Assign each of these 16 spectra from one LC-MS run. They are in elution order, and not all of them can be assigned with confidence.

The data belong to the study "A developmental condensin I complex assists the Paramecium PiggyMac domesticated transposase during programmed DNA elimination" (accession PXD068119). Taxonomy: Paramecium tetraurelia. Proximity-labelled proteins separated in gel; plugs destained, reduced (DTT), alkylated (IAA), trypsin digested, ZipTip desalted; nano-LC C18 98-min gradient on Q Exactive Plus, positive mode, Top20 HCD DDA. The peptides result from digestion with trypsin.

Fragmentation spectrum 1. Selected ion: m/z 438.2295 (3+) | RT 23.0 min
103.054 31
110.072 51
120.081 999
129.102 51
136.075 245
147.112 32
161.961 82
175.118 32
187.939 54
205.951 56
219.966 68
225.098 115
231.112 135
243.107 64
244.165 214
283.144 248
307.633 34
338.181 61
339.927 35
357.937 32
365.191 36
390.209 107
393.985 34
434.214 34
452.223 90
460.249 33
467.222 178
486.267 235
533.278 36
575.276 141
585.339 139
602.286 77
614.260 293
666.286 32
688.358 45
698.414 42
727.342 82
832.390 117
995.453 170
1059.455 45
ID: SHIEM[Oxidation]LVNQPK via the M+1 peak
Confidence in the match: 99%
Not ruled out: none
Elemental formula: C56H94N16O18S | Source protein: PiggyBac transposable element-derived protein domain-containing protein (GSPATT00016299001, A0DEK6)
Interpreted peaks:
- 147.11: y1
- 244.17: y2
- 486.27: y4
- 585.34: y5
- 698.41: y6
- 225.10: b2
- 338.18: b3
- 467.22: b4
- 614.26: b5
- 307.63: b5(2+)
- 727.34: b6
- 129.10: y1-H2O
- 110.07: imm H

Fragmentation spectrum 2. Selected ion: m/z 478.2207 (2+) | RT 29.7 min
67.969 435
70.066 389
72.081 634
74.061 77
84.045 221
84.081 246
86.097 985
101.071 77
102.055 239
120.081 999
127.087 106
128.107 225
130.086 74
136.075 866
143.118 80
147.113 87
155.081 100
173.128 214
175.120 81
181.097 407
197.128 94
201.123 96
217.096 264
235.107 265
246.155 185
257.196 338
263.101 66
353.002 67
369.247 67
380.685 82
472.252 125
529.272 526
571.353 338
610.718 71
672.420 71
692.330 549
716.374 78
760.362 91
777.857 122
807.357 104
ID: FDYGPEAR via the M+1 peak
Confidence in the match: 99%
Not ruled out: none
Elemental formula: C43H59N11O14
Interpreted peaks:
- 175.12: y1
- 246.16: y2
- 472.25: y4
- 529.27: y5
- 692.33: y6
- 807.36: y7
- 263.10: b2
- 235.11: a2
- 127.09: GP-CO internal
- 155.08: GP internal
- 70.07: imm P
- 84.05: imm E-H2O
- 102.06: imm E
- 120.08: imm F
- 136.08: imm Y

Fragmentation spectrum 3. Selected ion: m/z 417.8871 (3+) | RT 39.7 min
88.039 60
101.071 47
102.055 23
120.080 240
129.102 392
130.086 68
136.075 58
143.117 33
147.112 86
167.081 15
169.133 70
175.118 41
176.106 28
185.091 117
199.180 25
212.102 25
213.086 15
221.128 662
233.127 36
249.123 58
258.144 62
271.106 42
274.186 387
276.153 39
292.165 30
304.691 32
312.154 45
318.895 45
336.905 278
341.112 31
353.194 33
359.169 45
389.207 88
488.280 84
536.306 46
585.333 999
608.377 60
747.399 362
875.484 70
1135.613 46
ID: DPYKPNFLEK via the M+1 peak
Confidence in the match: 99%
Not ruled out: none
Elemental formula: C59H87N13O17 | Source protein: PiggyBac transposable element-derived protein domain-containing protein (GSPATT00016627001, A0DFJ7)
Interpreted peaks:
- 147.11: y1
- 276.15: y2
- 536.31: y4
- 747.40: y6
- 875.48: y7
- 1135.61: y9
- 213.09: b2
- 129.10: y1-H2O
- 130.09: y1-NH3
- 258.14: y2-H2O
- 88.04: a1
- 185.09: a2
- 359.17: PNF internal
- 102.06: imm E
- 120.08: imm F
- 136.08: imm Y

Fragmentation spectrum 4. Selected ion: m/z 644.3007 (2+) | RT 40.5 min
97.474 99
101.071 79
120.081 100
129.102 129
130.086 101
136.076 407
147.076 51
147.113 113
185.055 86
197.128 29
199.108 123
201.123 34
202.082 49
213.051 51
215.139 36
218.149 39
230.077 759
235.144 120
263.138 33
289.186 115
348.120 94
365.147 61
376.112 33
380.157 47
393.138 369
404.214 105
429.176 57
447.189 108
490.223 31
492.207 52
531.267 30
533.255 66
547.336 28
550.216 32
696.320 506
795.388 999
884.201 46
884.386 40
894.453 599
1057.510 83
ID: DNYVVYEDAAK via the M+1 peak
Confidence in the match: 99%
Not ruled out: none
Elemental formula: C57H83N13O21 | Source protein: Poly [ADP-ribose] polymerase (GSPATT00036444001, A0CA47)
Interpreted peaks:
- 147.11: y1
- 218.15: y2
- 289.19: y3
- 404.21: y4
- 533.26: y5
- 696.32: y6
- 795.39: y7
- 894.45: y8
- 1057.51: y9
- 230.08: b2
- 393.14: b3
- 492.21: b4
- 129.10: y1-H2O
- 130.09: y1-NH3
- 201.12: y2-NH3
- 213.05: b2-NH3
- 376.11: b3-NH3
- 202.08: a2
- 365.15: a3
- 235.14: YV-CO internal
- 263.14: YV internal
- 136.08: imm Y

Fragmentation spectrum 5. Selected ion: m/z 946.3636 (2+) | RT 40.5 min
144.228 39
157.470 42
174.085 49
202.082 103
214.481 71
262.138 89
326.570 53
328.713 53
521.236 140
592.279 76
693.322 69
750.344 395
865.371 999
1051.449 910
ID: NSSGGDC[Carbamidomethyl]YWN[Deamidated]GTAC[Carbamidomethyl]VDK
Confidence in the match: 90%
Not ruled out: none
Elemental formula: C76H110N22O31S2 | Error: -1.2 ppm
Interpreted peaks:
- 262.14: y2
- 521.24: y4
- 592.28: y5
- 693.32: y6
- 750.34: y7
- 865.37: y8
- 1051.45: y9
- 202.08: b2
- 174.09: a2

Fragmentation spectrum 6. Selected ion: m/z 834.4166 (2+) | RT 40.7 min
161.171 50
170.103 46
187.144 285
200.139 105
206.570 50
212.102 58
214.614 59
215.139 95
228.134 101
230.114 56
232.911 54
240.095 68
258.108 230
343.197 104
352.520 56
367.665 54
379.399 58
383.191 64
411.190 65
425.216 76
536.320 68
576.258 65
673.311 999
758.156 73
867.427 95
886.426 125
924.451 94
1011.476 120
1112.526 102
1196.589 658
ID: TIQEPNVNVPN[Deamidated]GDAAK
Confidence in the match: 80%
Not ruled out: another sequence or form (confidence 20%)
Interpreted peaks:
- 576.26: y6
- 673.31: y7
- 886.43: y9
- 1196.59: y12
- 215.14: b2
- 343.20: b3
- 200.14: y2-H2O
- 187.14: a2
- 212.10: PN internal
- 230.11: QE-CO internal
- 258.11: QE internal
- 425.22: PNVN internal

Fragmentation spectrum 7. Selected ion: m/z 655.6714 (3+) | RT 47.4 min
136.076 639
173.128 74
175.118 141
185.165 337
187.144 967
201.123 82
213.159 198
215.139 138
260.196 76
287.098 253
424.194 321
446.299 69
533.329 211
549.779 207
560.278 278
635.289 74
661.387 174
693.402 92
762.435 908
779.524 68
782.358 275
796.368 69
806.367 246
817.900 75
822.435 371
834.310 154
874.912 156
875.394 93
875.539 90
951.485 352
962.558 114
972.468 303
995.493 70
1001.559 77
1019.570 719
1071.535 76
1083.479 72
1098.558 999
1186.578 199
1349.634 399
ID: GTHQPNFYGSLTQSSVIK via the M+1 peak
Confidence in the match: 99%
Not ruled out: none
Elemental formula: C87H134N24O28
Interpreted peaks:
- 260.20: y2
- 446.30: y4
- 533.33: y5
- 661.39: y6
- 762.44: y7
- 962.56: y9
- 1019.57: y10
- 424.19: b4
- 635.29: b6
- 782.36: b7
- 215.14: y4-NH3(2+)
- 1001.56: y10-H2O
- 136.08: imm Y

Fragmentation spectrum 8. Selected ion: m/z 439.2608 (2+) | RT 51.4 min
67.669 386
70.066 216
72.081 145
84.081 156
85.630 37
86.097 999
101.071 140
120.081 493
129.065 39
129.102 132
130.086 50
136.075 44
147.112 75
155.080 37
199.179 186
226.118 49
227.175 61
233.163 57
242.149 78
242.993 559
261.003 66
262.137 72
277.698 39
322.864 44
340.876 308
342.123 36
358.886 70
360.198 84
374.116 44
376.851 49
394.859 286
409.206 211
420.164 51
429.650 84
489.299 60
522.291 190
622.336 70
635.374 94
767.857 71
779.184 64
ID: KNLLFDK
Confidence in the match: 80%
Not ruled out: GAIIIFDK via the M+1 peak (confidence 5%); another sequence or form (confidence 15%)
Interpreted peaks under the best match:
- 147.11: y1
- 262.14: y2
- 409.21: y3
- 522.29: y4
- 635.37: y5
- 129.10: y1-H2O
- 130.09: y1-NH3
- 226.12: b2-NH3
- 84.08: imm K-NH3
- 86.10: imm L/I
- 120.08: imm F

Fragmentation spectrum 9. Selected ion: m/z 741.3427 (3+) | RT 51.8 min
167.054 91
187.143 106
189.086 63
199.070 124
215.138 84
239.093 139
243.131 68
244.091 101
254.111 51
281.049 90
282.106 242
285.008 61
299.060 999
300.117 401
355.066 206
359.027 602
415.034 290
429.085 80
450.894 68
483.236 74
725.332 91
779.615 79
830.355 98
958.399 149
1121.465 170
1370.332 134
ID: DTTLN[Deamidated]GAVSQLYQEM[Oxidation]AGNHR
Confidence in the match: 90%
Not ruled out: none
Elemental formula: C91H144N28O35S | Error: -0.3 ppm
Interpreted peaks:
- 483.24: y4
- 830.36: y7
- 958.40: y8
- 1121.47: y9
- 725.33: y12(2+)
- 199.07: b2-H2O
- 300.12: b3-H2O
- 189.09: a2
- 244.09: N[Deamidated]GA internal

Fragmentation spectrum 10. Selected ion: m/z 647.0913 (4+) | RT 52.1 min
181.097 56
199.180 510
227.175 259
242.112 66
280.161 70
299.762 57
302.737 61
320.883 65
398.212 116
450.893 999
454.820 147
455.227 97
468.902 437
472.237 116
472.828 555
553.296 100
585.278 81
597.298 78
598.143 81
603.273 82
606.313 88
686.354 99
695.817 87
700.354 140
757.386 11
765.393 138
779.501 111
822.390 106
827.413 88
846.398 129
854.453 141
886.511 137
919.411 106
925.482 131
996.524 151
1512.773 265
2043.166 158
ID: LLPTVSSVQM[Oxidation]ISTSQAAQQSINHK via the M+1 peak
Confidence in the match: 90%
Not ruled out: none
Elemental formula: C109H186N32O38S | Source protein: PiggyBac transposable element-derived protein domain-containing protein (GSPATT00016299001, A0DEK6)
Interpreted peaks:
- 398.21: y3
- 854.45: y7
- 925.48: y8
- 996.52: y9
- 606.31: y11(2+)
- 700.35: y13(2+)
- 1512.77: y14
- 227.18: b2
- 597.30: y11-H2O(2+)
- 199.18: a2
- 472.24: PTVSS internal

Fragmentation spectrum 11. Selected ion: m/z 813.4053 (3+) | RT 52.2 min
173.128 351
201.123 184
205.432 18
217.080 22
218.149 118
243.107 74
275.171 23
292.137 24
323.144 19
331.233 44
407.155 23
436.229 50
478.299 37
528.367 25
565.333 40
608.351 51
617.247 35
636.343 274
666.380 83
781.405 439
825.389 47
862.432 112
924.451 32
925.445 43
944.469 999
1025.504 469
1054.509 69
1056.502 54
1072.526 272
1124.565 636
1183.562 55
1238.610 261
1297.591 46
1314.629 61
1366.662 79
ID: TVLQH[Carbamidomethyl]PEYVNQQYDTSFIAK
Confidence in the match: 70%
Not ruled out: another sequence or form (confidence 30%)
Interpreted peaks:
- 218.15: y2
- 331.23: y3
- 478.30: y4
- 565.33: y5
- 666.38: y6
- 781.41: y7
- 944.47: y8
- 1072.53: y9
- 1314.63: y11
- 201.12: b2
- 636.34: b5
- 862.43: b7
- 1025.50: b8
- 1124.57: b9
- 1238.61: b10
- 1366.66: b11
- 1183.56: y10-NH3
- 1297.59: y11-NH3
- 173.13: a2
- 608.35: a5
- 217.08: DT internal
- 243.11: NQ internal
- 292.14: H[Carbamidomethyl]P internal
- 323.14: QH[Carbamidomethyl] internal
- 407.16: QYD internal
- 436.23: LQH[Carbamidomethyl] internal

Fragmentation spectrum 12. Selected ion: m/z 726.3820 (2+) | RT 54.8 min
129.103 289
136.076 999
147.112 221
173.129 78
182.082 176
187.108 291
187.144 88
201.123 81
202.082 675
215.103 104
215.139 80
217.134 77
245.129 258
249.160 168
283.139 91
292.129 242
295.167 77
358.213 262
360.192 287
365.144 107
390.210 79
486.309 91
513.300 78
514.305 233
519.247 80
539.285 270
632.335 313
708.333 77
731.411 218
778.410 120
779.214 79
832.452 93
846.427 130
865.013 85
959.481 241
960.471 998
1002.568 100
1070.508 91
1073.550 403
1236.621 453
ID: ITYLNDVIESQR via the M+1 peak
Confidence in the match: 99%
Not ruled out: none
Elemental formula: C63H103N17O22 | Source protein: MORN repeat protein (GSPATT00016399001, A0DEV6)
Interpreted peaks:
- 390.21: y3
- 519.25: y4
- 632.34: y5
- 731.41: y6
- 846.43: y7
- 960.47: y8
- 1073.55: y9
- 1236.62: y10
- 215.14: b2
- 360.19: b3-H2O
- 187.14: a2
- 187.11: DV-CO internal
- 215.10: DV internal
- 136.08: imm Y

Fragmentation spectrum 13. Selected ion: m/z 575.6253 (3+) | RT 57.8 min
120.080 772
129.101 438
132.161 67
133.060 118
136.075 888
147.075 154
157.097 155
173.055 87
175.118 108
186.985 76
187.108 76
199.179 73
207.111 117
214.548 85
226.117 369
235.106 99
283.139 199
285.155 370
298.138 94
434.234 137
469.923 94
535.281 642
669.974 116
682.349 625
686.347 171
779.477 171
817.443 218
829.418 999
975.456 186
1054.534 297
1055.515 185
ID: GVQVSEAPQFFTTSAR
Confidence in the match: 99%
Not ruled out: none
Elemental formula: C76H117N21O25 | Error: +0.6 ppm
Interpreted peaks:
- 175.12: y1
- 434.23: y4
- 535.28: y5
- 682.35: y6
- 829.42: y7
- 1054.53: y9
- 157.10: b2
- 285.16: b3
- 129.10: a2
- 187.11: VS internal
- 226.12: PQ internal
- 298.14: EAP internal
- 120.08: imm F

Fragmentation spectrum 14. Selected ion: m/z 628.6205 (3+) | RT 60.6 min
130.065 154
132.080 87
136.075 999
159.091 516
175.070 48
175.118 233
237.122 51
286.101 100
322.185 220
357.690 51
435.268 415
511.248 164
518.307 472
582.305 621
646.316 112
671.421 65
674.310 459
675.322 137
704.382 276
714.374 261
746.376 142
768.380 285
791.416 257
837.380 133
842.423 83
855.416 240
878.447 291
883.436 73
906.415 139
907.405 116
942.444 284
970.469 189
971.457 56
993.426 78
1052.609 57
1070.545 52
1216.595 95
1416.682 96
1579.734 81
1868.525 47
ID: DSTYAEFVSHLQNESR via the M+1 peak
Confidence in the match: 90%
Not ruled out: none
Elemental formula: C80H119N23O30 | Source protein: ADF-H domain-containing protein (GSPATT00036861001, A0CBB1)
Interpreted peaks:
- 175.12: y1
- 746.38: y6
- 883.44: y7
- 970.47: y8
- 1216.60: y10
- 1416.68: y12
- 1579.73: y13
- 286.10: b3-H2O
- 175.07: a2
- 136.08: imm Y

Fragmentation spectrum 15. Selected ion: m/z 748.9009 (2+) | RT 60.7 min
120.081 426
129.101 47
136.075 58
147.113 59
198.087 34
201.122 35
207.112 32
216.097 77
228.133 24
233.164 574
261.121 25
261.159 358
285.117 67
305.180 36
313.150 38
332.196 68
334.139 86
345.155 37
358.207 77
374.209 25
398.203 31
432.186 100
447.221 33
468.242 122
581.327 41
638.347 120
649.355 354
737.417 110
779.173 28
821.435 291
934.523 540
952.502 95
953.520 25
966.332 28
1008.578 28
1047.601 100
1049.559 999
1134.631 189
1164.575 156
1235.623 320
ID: LFADPSQVGLYGTK via the M+1 peak
Confidence in the match: 90%
Not ruled out: none
Elemental formula: C69H106N16O21
Interpreted peaks:
- 147.11: y1
- 305.18: y3
- 468.24: y4
- 581.33: y5
- 638.35: y6
- 737.42: y7
- 952.50: y9
- 1049.56: y10
- 1164.58: y11
- 1235.62: y12
- 261.16: b2
- 332.20: b3
- 447.22: b4
- 129.10: y1-H2O
- 233.16: a2
- 198.09: SQ-H2O internal
- 216.10: SQ internal
- 228.13: QV internal
- 313.15: PSQ internal
- 334.14: FAD internal
- 120.08: imm F
- 136.08: imm Y

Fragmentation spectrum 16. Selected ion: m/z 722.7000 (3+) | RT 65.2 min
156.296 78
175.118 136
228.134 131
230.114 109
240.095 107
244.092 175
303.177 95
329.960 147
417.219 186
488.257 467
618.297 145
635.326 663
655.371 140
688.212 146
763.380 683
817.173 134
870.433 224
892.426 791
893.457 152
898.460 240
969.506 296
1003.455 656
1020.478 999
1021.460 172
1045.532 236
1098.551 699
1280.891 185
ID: AKENVIDQFVQEQFANQR via the M+2 peak
Confidence in the match: 99%
Not ruled out: none
Elemental formula: C94H146N28O31
Interpreted peaks:
- 175.12: y1
- 303.18: y2
- 417.22: y3
- 488.26: y4
- 635.33: y5
- 763.38: y6
- 892.43: y7
- 1020.48: y8
- 655.37: b6
- 898.46: b8
- 1045.53: b9
- 618.30: y5-NH3
- 1003.46: y8-NH3
- 228.13: VQ internal
- 244.09: EN internal